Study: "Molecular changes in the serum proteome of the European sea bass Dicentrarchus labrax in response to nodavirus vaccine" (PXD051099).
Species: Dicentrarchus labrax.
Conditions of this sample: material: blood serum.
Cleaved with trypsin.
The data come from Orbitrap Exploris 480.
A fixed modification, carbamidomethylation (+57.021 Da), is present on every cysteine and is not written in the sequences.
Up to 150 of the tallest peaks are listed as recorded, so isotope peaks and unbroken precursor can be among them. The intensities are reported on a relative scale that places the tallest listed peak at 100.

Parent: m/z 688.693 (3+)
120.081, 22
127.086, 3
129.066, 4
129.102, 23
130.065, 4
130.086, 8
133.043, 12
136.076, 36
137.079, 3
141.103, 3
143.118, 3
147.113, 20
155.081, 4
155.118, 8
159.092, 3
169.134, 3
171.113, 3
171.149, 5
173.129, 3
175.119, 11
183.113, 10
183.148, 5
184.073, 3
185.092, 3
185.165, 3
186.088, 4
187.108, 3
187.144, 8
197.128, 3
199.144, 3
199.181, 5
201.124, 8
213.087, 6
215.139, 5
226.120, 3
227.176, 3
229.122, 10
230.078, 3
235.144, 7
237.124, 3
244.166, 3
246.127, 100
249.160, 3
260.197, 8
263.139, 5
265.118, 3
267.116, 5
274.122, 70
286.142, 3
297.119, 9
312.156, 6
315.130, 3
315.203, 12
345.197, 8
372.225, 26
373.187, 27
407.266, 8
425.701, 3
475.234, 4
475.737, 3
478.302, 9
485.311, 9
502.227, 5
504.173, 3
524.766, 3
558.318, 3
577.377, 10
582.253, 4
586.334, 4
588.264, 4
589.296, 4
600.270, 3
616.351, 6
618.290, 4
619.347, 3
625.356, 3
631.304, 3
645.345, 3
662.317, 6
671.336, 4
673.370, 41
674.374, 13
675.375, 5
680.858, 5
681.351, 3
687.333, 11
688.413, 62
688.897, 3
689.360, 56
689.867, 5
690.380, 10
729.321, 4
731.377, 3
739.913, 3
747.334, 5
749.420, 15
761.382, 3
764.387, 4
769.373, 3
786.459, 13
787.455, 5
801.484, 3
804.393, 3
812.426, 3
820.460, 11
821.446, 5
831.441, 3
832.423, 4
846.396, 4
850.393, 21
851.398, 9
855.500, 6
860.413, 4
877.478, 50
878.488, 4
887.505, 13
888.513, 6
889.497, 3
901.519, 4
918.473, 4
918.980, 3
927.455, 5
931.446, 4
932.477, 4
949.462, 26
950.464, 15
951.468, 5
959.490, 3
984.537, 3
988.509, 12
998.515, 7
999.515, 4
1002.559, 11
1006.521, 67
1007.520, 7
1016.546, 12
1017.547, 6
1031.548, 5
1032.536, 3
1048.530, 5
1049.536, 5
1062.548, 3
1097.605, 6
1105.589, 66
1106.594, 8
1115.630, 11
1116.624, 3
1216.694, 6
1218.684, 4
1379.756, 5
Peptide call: NDTKEVYVVETLGMIGPAK (99%)
Modifications: none
Protein: Integrin beta (LOC127368572, A0A8P4KA38)
Position in protein: 717-735
Protein's organism: Dicentrarchus labrax
Neutral mass: 2063.057 Da
Order not shown by the fragments: N1-D2, T3-E5, V6-Y7, P17-A18
Explained peaks:
147.113  y_1
315.203  y_3
372.225  y_4
485.311  y_5
616.351  y_6
673.370  y_7
786.459  y_8
887.505  y_9
1016.546  y_10
1115.630  y_11
558.318  y_11++
230.078  b_2
588.264  b_5
850.393  b_7
425.701  b_7++
949.462  b_8
475.234  b_8++
1048.530  b_9
524.766  b_9++
589.296  b_10++
959.490  b_18++
129.102  y_1-H2O
130.086  y_1-NH3
201.124  y_2-NH3
1097.605  y_11-H2O
680.858  y_13-NH3++
931.446  b_8-H2O
631.304  b_11-NH3++
1032.536  precursor++
226.120  internal GPA
136.076  immonium Y
137.079  immonium Y iso1
475.737  b_8++ iso1
674.374  y_7 iso1
675.375  y_7 iso2
787.455  y_8 iso1
851.398  b_7 iso1
888.513  y_9 iso1
950.464  b_8 iso1
951.468  b_8 iso2
1017.547  y_10 iso1
1049.536  b_9 iso1